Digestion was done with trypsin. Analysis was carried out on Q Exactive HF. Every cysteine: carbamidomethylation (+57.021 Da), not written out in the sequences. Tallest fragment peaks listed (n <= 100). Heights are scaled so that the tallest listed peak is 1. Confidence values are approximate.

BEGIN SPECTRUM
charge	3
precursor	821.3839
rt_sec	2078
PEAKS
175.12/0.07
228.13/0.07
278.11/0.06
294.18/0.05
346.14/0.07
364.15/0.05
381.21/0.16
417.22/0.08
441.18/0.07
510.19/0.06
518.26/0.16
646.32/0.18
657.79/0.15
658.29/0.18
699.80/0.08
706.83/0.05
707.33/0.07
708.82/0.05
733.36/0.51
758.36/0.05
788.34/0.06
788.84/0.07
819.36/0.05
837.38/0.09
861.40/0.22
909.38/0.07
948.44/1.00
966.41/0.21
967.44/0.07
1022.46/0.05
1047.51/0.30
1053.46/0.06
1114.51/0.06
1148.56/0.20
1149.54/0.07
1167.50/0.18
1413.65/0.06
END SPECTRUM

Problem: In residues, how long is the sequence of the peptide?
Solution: 23 residues in total.

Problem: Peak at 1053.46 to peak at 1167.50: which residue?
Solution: The distance between the peaks is 114.04, which fits the residue mass of asparagine (N), 114.04.

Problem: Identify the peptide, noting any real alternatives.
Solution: AGGQGHSELESNFTVSQSQTQNR, 0.99

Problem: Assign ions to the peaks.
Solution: 175.12 is y1; 417.22 is y3; 518.26 is y4; 646.32 is y5; 657.79 is b13++; 658.29 is b13++ isotope; 699.80 is b14-NH3++; 733.36 is y6; 837.38 is b9; 861.40 is y7; 948.44 is y8; 966.41 is b10; 1047.51 is y9; 1053.46 is b11; 1148.56 is y10; 1167.50 is b12

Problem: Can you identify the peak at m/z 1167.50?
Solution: Peak at m/z 1167.50, assigned b12: the first 12 residues (AGGQGHSELESN), charge 1+.

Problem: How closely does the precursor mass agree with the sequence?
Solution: The calculated value is m/z 821.3812, and the resulting error is +3.3 ppm.

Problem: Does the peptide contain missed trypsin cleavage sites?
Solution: Count: 0.